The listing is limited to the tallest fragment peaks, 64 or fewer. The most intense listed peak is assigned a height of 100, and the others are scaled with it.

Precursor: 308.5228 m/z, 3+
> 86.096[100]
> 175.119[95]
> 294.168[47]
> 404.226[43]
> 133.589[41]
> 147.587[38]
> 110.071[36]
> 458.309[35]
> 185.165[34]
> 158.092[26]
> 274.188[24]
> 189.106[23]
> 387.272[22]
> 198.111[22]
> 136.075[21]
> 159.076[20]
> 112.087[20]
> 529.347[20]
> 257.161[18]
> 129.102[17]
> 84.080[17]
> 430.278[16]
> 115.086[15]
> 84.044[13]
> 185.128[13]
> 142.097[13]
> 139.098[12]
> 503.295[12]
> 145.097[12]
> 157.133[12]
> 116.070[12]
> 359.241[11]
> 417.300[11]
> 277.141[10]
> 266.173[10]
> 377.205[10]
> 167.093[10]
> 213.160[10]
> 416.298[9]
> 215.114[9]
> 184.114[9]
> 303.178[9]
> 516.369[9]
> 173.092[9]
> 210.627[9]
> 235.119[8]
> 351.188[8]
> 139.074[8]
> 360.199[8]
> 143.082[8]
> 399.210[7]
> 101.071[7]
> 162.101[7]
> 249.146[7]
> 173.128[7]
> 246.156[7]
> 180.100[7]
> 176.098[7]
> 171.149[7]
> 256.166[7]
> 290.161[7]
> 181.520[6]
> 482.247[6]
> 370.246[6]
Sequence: RHTAALVR
Match confidence: 99%
Mods: none
Monoisotopic mass: 922.5461 Da
Mass error: +0.5 ppm
Share of listed intensity explained: 62%
Bonds covered: 6 of 7
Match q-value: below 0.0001
From protein: Helicase associated domain (Ha2) protein (TGME49_318440, A0A125YMN8)
Species: Toxoplasma gondii
Observed mass: 922.547 Da
Order not fixed by the main ion series: R1-H2
Annotated peaks: 86.096: L/I immonium | 175.119: y1 | 294.168: b2 | 147.587: b2 2+ | 110.071: H immonium | 458.309: y4 | 185.165: internal LV-CO | 158.092: y1-NH3 | 274.188: y2 | 189.106: b3-H2O 2+ | 387.272: y3 | 198.111: b3 2+ | 112.087: R-NH3 immonium | 529.347: y5 | 257.161: y2-NH3 | 115.086: internal AA-CO | 185.128: internal AL | 145.097: internal TA-CO | 157.133: internal AL-CO | 277.141: b2-NH3 | 266.173: a2 | 377.205: b3-H2O | 213.160: internal LV | 173.092: internal TA | 139.074: b2-NH3 2+ | 143.082: internal AA | 256.166: internal AAL | 370.246: y3-NH3

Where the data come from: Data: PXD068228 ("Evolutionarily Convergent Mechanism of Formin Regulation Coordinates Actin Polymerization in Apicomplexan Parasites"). The sample was obtained from Toxoplasma gondii ME49. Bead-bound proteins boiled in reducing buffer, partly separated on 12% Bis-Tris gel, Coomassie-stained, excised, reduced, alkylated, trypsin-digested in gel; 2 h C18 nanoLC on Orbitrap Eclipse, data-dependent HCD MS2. Sample details: strain: ME49; extract: in-gel tryptic digest. Enzymatic digestion was performed using trypsin. Measured on Orbitrap Eclipse.